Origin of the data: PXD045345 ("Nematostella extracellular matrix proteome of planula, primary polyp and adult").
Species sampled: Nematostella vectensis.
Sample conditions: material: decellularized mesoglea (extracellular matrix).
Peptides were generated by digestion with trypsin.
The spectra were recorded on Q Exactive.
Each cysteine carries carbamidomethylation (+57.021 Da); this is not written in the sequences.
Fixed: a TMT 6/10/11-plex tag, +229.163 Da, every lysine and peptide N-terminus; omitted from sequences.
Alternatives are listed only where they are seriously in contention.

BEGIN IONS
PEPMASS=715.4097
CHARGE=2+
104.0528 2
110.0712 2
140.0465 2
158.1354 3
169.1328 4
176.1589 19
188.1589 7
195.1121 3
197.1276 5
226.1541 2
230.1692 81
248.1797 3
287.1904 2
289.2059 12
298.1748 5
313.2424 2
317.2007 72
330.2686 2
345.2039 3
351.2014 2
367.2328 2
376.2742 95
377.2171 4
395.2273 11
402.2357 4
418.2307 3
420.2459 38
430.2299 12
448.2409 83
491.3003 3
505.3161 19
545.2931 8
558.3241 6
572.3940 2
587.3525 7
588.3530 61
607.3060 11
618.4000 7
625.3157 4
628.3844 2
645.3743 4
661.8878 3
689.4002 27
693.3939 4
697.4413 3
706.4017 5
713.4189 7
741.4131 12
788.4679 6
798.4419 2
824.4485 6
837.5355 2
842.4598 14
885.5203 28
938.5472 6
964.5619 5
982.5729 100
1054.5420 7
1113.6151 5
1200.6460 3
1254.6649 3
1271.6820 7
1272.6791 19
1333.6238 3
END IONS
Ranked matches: {"SMPPVTPDK": "99%"}
Elemental formula: C58[13C]8H110N12[15N]2O18S
Theoretical neutral mass: 1428.8052 Da
Bond coverage: 8 of 8
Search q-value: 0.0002
Source protein: VWFA domain-containing protein (NEMVEDRAFT_v1g207953, A7S7E3)
Organism: Nematostella vectensis
Observed mass: 1428.805 Da
Interpreted peaks:
104.05 immonium M
169.13 internal PV-CO
195.11 internal PP
197.13 internal PV
230.17 intact tag
289.21 a1
298.17 internal PVT
317.20 b1
345.20 y4++
376.27 y1
395.23 internal PPVT
420.25 a2
430.23 b2-H2O
448.24 b2
491.30 y2
545.29 b3
588.35 y3
607.31 internal PPVTPD
689.40 y4
706.40 precursor-H2O++
713.42 a5
741.41 b5
788.47 y5
824.45 b6-H2O
842.46 b6
885.52 y6
964.56 y7-H2O
982.57 y7
1054.54 b8
1113.62 y8